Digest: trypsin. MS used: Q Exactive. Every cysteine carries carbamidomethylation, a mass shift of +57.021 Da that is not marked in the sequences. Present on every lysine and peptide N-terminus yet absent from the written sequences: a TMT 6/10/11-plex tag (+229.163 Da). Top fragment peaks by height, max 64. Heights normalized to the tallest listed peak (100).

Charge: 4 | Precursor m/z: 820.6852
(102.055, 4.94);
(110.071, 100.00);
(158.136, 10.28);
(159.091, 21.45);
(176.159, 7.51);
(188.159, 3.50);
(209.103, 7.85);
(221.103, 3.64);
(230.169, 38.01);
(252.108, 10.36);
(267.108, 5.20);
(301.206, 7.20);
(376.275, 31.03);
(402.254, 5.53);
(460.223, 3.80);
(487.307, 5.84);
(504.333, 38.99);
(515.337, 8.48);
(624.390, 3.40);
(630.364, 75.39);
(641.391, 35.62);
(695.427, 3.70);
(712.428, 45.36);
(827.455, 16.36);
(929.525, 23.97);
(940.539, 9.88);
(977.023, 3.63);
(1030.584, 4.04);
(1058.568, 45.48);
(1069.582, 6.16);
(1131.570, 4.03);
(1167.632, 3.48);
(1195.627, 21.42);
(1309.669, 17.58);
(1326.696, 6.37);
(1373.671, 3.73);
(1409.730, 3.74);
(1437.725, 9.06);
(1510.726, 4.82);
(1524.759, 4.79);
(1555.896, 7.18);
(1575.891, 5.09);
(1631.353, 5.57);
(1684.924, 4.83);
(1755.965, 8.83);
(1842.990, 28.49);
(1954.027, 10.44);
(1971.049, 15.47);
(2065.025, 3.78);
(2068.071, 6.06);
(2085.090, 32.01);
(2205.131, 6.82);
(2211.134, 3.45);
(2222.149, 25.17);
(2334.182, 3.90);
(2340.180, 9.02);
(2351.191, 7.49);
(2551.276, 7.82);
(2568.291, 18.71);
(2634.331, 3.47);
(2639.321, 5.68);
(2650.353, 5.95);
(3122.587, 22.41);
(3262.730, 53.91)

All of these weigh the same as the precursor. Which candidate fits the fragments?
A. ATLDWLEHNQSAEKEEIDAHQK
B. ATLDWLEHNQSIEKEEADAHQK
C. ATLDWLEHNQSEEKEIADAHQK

Answer: A (ATLDWLEHNQSAEKEEIDAHQK).

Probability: 99%
Peak labels: 376.275 [y1+ +K] | 504.333 [y2+ +Q] | 641.391 [y3+ +H] | 712.428 [y4+ +A] | 827.455 [y5+ +D] | 940.539 [y6+ +I] | 1069.582 [y7+ +E] | 1684.924 [y10+ +EKE] | 1755.965 [y11+ +A] | 1842.990 [y12+ +S] | 1971.049 [y13+ +Q] | 2085.090 [y14+ +N] | 2222.149 [y15+ +H] | 2351.191 [y16+ +E] | 2650.353 [y18+ +WL] | 301.206 [b1+ +A] | 402.254 [b2+ +T] | 515.337 [b3+ +L] | 630.364 [b4+ +D] | 929.525 [b6+ +WL] | 1058.568 [b7+ +E] | 1195.627 [b8+ +H] | 1309.669 [b9+ +N] | 1437.725 [b10+ +Q] | 1524.759 [b11+ +S] | 2211.134 [b15+] | 2340.180 [b16+ +E] | 2568.291 [b18+ +ID] | 2639.321 [b19+ +A] | 487.307 [y2-NH3+] | 1954.027 [y13-NH3+] | 977.023 [y13-H2O++] | 2068.071 [y14-NH3+] | 2205.131 [y15-NH3+] | 2334.182 [y16-NH3+] | 2551.276 [b18-NH3+] | 1167.632 [a8+] | 1409.730 [a10+] | 209.103 [int AH] | 252.108 [int HN] | 267.108 [int EH] | 102.055 [imm E] | 110.071 [imm H] | 159.091 [imm W] | 230.169 [cleaved tag]